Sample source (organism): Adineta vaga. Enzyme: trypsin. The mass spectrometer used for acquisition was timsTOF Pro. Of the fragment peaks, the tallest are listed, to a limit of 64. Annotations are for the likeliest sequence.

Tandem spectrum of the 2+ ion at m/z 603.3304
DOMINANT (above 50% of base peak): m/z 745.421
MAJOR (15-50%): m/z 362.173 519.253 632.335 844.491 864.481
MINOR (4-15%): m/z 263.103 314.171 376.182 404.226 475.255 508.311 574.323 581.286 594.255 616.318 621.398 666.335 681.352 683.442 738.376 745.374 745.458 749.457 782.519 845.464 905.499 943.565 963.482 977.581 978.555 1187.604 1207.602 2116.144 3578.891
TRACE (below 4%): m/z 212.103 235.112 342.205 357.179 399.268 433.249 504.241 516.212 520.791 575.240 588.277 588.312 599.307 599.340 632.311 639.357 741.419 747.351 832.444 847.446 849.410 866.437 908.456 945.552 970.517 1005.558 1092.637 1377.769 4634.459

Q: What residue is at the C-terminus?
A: It is arginine (R).

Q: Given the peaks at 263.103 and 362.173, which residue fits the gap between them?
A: Delta = 99.070; match: valine (V) (residue mass 99.068).

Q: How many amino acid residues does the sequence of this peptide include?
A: 11 residues in total.

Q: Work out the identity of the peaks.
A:
y4	404.226
y5 +D	519.253
y6 +I	632.335
y7 +L	745.421
y8 +V	844.491
y9 +V	943.565
b2 +FD	263.103
b3 +V	362.173
b5 +VL	574.323
y10-H2O^2+	520.791
a2	235.112
DVV internal	314.171
LID internal	342.205

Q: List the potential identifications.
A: FDVVLIDTAGR
Confidence in the match: 0.99
Could also be: none found

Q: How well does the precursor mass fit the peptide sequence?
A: The m/z should be 603.3299 in theory, so the error is +0.9 ppm.

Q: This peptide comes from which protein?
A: SRP54-type proteins GTP-binding domain-containing protein (EDS130_LOCUS34383, A0A814FK23, Adineta ricciae), residues 542 to 552 (shared; other genes: 10).